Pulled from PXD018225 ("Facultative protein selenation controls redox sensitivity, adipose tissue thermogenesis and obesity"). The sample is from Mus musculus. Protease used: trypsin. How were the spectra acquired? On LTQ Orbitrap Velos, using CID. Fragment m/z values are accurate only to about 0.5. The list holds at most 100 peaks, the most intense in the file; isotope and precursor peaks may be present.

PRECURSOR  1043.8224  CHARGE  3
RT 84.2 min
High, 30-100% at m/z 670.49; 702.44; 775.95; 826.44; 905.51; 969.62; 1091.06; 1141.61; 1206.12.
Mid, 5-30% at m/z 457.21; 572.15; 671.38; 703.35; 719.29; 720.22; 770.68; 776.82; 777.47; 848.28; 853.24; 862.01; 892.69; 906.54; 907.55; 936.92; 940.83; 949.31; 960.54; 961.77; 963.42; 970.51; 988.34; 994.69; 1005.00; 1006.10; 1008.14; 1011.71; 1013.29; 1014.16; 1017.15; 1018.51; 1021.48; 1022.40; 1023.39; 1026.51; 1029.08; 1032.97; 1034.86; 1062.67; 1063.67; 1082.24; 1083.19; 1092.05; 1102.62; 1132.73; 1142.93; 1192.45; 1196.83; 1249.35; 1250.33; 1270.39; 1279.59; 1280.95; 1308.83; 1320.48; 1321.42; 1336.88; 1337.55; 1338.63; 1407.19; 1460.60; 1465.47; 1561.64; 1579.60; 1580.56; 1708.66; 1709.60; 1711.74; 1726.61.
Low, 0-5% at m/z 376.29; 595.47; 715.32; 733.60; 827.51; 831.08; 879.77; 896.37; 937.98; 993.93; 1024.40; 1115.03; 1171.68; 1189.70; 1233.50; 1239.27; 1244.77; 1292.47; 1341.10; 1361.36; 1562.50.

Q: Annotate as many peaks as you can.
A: y1 at 376.29; b4 at 457.21; b5 at 572.15; y16+++ at 670.49; y9++ at 702.44; b6 at 719.29; b6 isotope at 720.22; y10++ at 775.95; y11++ at 826.44; b7 at 848.28; y12++ at 862.01; y13++ at 905.51; y14++ at 940.83; b8 at 949.31; y15++ at 969.62; b9-H2O at 988.34; y16++ at 1005.00; y17++ at 1062.67; y18++ at 1091.06; y19-H2O++ at 1132.73; y19++ at 1141.61; b11 at 1192.45; y20++ at 1206.12; b12 at 1249.35; y21++ at 1279.59; b13 at 1320.48; b13 isotope at 1321.42; y22++ at 1337.55; b15-H2O at 1460.60; b16-H2O at 1561.64; b16-H2O isotope at 1562.50; b16 at 1579.60; b16 isotope at 1580.56; b17-H2O at 1708.66; b17-H2O isotope at 1709.60; b17 at 1726.61

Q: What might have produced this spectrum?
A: (ac)-ADDLDFETGDAGASATFPM(ox)QC(nem)SALRK(tmt) (confidence 0.99)

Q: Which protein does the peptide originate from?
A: Eukaryotic translation initiation factor 5A-1 (Eif5a, P63242), residues 2 to 27 (not unique: other genes encoding it, 1).

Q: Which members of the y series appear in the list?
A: y1, y9, y10, y11, y12, y13, y14, y15, y16, y17, y18, y19, y20, y21 and y22.

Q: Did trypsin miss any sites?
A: 1 missed, following R25.

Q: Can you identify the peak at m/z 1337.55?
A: m/z 1337.55, ion y22++, the last 22 residues (DFETGDAGASATFPMQCSALRK), charge 2+.